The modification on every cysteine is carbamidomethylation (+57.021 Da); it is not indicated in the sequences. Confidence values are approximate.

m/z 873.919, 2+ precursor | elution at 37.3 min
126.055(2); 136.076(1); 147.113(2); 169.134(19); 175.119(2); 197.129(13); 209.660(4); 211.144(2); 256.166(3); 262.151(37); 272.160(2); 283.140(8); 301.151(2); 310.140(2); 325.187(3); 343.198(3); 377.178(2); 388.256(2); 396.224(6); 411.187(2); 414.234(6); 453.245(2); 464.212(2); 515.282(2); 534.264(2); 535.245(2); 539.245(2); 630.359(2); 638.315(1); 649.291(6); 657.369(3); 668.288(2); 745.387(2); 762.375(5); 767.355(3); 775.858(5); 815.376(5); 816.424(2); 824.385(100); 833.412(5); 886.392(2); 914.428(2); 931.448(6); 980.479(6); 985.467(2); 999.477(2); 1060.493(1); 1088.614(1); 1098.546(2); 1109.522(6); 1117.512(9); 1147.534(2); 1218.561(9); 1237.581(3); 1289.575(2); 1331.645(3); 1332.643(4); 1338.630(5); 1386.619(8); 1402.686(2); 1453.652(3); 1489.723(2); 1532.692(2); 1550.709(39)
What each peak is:
  175.119 y1 +R
  262.151 y2 +S
  377.178 y3 +N[Deamidated]
  464.212 y4 +S
  535.245 y5 +A
  649.291 y6 +N
  762.375 y7 +I
  833.412 y8 +A
  980.479 y9 +F
  1109.522 y10 +E
  1237.581 y11 +Q
  1338.630 y12 +T
  1453.652 y13 +D
  1550.709 y14 +P
  775.858 y14(2+)
  824.385 y15(2+) +P
  197.129 b2 +VP
  638.315 b6
  767.355 b7 +E
  914.428 b8 +F
  985.467 b9 +A
  1098.546 b10 +I
  1532.692 y14-H2O
  815.376 y15-H2O(2+)
  169.134 a2
  310.140 int(PPD)
  411.187 int(PPDT)
  539.245 int(PPDTQ)
  668.288 int(PPDTQE)
Match: VPPDTQEFAINASN[Deamidated]SR
Estimated probability: 99%
Modifications: deamidation on N14
Theoretical neutral mass: 1745.8220 Da
Intensity explained: 72%
Protein match: Fructose-1,6-bisphosphatase class 1 3 (fbp3, P19912)
Position in protein: 208-223
Observed mass: 1745.823 Da
Order not fixed by the main ion series: none

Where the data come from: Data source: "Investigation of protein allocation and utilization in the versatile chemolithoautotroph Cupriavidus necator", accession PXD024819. This one is from Cupriavidus necator H16. Experimental condition: strain: H16 (DSM 428); genome: GCA_000009285.2; material: whole cells; setting: chemostat steady state; medium: minimal medium, ammonium limitation (fructose carbon source); dilution rate: 0.25 per hour. Digestion was done with trypsin. Instrument and fragmentation method: Q Exactive HF, HCD.